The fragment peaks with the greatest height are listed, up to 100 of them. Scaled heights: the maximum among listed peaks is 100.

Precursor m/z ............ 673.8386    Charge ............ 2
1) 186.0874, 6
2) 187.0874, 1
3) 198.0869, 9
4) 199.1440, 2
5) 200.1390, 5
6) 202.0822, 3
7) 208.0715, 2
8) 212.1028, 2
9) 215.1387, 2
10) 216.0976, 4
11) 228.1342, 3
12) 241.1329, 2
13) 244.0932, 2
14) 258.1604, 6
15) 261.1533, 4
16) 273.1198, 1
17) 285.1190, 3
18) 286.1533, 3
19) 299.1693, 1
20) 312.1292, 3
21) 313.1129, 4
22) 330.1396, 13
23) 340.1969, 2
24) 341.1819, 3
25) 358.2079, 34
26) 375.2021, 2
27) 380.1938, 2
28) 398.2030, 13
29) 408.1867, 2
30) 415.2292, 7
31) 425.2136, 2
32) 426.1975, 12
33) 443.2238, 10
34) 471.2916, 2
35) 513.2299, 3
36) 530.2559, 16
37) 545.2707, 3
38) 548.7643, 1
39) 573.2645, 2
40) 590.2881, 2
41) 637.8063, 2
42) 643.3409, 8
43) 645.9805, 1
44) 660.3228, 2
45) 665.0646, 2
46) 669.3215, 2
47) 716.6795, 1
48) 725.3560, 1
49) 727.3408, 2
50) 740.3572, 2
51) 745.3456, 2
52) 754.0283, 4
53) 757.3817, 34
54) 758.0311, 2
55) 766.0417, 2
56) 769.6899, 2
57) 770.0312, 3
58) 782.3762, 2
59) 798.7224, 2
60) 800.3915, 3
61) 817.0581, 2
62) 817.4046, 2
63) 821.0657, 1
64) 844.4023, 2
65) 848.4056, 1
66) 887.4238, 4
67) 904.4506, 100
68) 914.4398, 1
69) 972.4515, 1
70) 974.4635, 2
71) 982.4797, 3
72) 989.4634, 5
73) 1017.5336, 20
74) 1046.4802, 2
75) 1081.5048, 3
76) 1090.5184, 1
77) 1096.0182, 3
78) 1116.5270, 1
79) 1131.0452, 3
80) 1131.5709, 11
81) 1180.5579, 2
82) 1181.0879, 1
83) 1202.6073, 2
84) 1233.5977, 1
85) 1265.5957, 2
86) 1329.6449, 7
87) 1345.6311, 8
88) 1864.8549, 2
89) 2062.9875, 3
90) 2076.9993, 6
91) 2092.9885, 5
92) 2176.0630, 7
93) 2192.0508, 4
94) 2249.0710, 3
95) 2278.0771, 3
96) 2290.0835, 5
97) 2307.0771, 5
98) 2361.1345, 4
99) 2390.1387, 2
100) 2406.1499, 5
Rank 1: GSANIFNLD(cam)PNK (highly likely, 90%)
Modifications: carbamidomethylation on D9
Chemical formula: C58H91N17O20
Explained intensity: 65%
Bonds covered: 9 of 11
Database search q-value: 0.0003
From protein: Type IX secretion system membrane protein PorP/SprF (Fjoh_3951, A5FCV6)
Taxon: Flavobacterium johnsoniae
Observed mass: 1345.663 Da
Stretches of unproven order: G1-S2, N11-K12
Assigned peaks: 186.0874 is AN internal, 198.0869 is b3-H2O, 200.1390 is NI-CO internal, 212.1028 is PN internal, 216.0976 is b3, 228.1342 is NI internal, 261.1533 is y2, 273.1198 is SAN internal, 299.1693 is ANI internal, 312.1292 is b4-H2O, 313.1129 is b4-NH3, 330.1396 is b4, 340.1969 is y3-H2O, 341.1819 is y3-NH3, 358.2079 is y3, 375.2021 is NIF internal, 415.2292 is a5, 425.2136 is b5-H2O, 426.1975 is b5-NH3, 443.2238 is b5, 513.2299 is y4-NH3, 530.2559 is y4, 573.2645 is b6-NH3, 590.2881 is b6, 643.3409 is y5, 740.3572 is y6-NH3, 757.3817 is y6, 800.3915 is b8-NH3, 887.4238 is y7-NH3, 904.4506 is y7, 989.4634 is b9, 1017.5336 is y8, 1131.5709 is y9, 1202.6073 is y10

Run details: This sample is of Flavobacterium johnsoniae origin. Recorded for this sample: strain: CJ1827 (streptomycin-resistant derivative of ATCC 17061); material: cell lysate; medium: Casitone Yeast Extract (CYE); extract: anti-GFP co-immunoprecipitation after DSSO cross-linking. Digestion was done with trypsin. Spectra were acquired on Q Exactive Plus. Fragment m/z values are singly charged equivalents where a charge could be assigned, and as recorded otherwise.